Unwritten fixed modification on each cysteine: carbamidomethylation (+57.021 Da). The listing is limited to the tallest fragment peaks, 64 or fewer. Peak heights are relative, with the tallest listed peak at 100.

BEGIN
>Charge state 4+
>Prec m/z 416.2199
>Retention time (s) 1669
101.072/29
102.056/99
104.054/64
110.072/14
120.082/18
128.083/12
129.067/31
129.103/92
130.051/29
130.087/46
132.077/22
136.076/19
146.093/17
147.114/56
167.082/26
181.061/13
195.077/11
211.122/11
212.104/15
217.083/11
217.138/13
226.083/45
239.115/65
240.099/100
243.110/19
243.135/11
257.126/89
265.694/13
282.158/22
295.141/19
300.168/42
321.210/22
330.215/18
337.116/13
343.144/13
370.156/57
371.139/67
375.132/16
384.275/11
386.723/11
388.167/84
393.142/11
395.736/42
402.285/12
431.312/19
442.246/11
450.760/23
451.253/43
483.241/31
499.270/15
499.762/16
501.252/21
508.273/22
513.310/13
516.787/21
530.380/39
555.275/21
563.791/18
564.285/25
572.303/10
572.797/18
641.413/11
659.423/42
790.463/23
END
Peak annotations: {"a1": 101.072, "imm E": 102.056, "imm M": 104.054, "y1-H2O": 129.103, "y1-NH3": 130.087, "y1": 147.114, "b2-H2O": 239.115, "b2-NH3": 240.099, "internal NQ": 243.110, "internal LE": 243.135, "b2": 257.126, "y4++": 265.694, "y5-H2O++": 321.210, "y5++": 330.215, "b3-H2O": 370.156, "b3-NH3": 371.139, "internal VRK": 384.275, "b3": 388.167, "y6++": 395.736, "y3": 431.312, "y7-H2O++": 450.760, "y7-NH3++": 451.253, "b4-H2O": 483.241, "b4": 501.252, "y8-NH3++": 508.273, "y8++": 516.787, "y4": 530.380, "y9-H2O++": 572.303, "y9-NH3++": 572.797, "y5-H2O": 641.413, "y5": 659.423, "y6": 790.463}
Match: QQMLENQMEVRKK, probability 99%
Molecular formula: C68H120N22O22S2
Intensity explained: 69%
Bond coverage: 9 of 12
Species: Homo sapiens
Neutral mass: 1660.850 Da

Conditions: Sampled organism(s): Homo sapiens. Conditions of this sample: method: Q Exactive, LC-MS/MS. Digestion protease: trypsin. The data were collected using HCD fragmentation.